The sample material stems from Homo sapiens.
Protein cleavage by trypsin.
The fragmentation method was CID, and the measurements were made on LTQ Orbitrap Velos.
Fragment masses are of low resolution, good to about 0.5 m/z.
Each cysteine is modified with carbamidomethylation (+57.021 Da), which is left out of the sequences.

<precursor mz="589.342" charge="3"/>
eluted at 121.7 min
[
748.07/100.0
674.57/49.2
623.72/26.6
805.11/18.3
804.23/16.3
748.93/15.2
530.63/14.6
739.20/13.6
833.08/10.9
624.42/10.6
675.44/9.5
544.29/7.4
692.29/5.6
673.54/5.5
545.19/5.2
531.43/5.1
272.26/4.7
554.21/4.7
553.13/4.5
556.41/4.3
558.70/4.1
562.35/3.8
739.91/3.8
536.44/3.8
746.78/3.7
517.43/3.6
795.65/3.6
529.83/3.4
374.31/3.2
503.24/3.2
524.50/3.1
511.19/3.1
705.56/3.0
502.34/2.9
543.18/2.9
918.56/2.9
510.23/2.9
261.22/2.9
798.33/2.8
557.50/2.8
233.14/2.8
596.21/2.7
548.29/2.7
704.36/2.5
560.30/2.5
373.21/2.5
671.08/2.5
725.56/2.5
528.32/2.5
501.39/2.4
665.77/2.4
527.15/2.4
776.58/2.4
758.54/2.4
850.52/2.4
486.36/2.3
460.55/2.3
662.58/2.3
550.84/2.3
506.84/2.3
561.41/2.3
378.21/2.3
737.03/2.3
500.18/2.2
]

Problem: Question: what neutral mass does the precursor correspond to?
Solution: Evaluating 3 × (m/z − 1.00728) gives 1765.004 Da.

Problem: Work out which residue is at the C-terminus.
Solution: K (lysine).

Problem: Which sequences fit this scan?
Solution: TGLFTPDLAFEAIVK(+8.01)K(+8.01), near certain, 99%

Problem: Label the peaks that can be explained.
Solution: 850.52 y7, 674.57 y12 2+, 748.07 y13 2+, 804.23 y14 2+, 833.08 y15 2+, 272.26 b3, 739.20 y13-H2O 2+, 623.72 y11 2+ or b12-H2O 2+

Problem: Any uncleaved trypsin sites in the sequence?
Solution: None present.

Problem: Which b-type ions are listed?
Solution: b3.

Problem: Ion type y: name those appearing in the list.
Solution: y7, y12, y13, y14 and y15.

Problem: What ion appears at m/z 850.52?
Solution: m/z 850.52 is due to y7, that is, the last 7 residues (FEAIVKK), charge 1+.